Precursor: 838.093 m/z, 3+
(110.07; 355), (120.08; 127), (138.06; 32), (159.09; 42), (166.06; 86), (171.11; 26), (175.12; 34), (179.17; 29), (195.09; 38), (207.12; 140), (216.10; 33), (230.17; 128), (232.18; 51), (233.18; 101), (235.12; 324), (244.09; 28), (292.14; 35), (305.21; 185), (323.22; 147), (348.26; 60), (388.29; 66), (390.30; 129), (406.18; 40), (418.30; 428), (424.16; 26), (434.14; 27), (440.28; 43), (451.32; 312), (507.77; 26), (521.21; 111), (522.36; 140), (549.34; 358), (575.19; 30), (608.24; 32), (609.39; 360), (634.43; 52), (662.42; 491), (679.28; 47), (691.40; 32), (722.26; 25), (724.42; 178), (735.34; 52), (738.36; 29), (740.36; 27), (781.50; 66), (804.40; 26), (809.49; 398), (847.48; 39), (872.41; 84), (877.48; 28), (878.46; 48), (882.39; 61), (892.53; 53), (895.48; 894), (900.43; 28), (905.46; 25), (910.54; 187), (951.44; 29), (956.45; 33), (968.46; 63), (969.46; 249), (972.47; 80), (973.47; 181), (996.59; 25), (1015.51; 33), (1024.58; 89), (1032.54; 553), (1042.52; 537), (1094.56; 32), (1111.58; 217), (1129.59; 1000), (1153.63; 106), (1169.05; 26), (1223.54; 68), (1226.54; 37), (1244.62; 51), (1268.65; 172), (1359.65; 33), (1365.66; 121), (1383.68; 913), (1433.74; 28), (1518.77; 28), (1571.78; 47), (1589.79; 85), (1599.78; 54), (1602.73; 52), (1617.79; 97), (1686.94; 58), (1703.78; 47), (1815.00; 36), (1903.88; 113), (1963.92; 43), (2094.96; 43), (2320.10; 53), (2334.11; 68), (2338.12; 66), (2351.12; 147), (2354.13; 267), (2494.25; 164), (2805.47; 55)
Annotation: 110.07 is immonium H; 120.08 is immonium F; 195.09 is internal HG; 207.12 is internal PH-CO; 216.10 is internal TN; 235.12 is internal PH; 244.09 is internal NE; 292.14 is internal PHG; 305.21 is intact tag; 390.30 is a1+; 406.18 is internal PHGN; 418.30 is b1+; 424.16 is internal HGND; 451.32 is y1+; 507.77 is y7-H2O++; 521.21 is internal PHGND; 522.36 is y2+; 549.34 is b2+; 608.24 is internal PHGNDS; 609.39 is y3+; 634.43 is a3+; 662.42 is b3+; 724.42 is y4+; 781.50 is a4+; 809.49 is b4+; 877.48 is y6-H2O+; 878.46 is y6-NH3+; 892.53 is b5-H2O+; 895.48 is y6+; 910.54 is b5+; 973.47 is y15-H2O++; 996.59 is a6+; 1015.51 is y7-NH3+; 1024.58 is b6+; 1032.54 is y7+; 1111.58 is y8-H2O+; 1129.59 is y8+; 1153.63 is b7+; 1244.62 is y9+; 1268.65 is b8+; 1359.65 is y10+; 1365.66 is b9-H2O+; 1383.68 is b9+; 1589.79 is a11+; 1599.78 is b11-H2O+; 1602.73 is y12+; 1617.79 is b11+; 1703.78 is y13+; 1903.88 is b14+; 1963.92 is y15+; 2094.96 is y16+
ID: (+304.21)-IMLFTNEDDPHGNDSAK(+304.21) - 0.99
PTMs: a TMTpro tag on the N-terminus and a TMTpro tag on K17
Calculated monoisotopic mass: 2511.2561 Da
Share of listed intensity explained: 73%
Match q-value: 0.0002
Precursor neutral mass: 2511.257 Da

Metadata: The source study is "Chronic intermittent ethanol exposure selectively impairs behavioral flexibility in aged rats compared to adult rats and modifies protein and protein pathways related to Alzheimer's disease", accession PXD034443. Organism: Rattus norvegicus. Experimental condition: material: hippocampus; time: aged (70 weeks old at start); tmt mix: ethanol gavage and water gavage rats; fraction: 4. The enzyme used for digestion was trypsin. Measured on Q Exactive HF.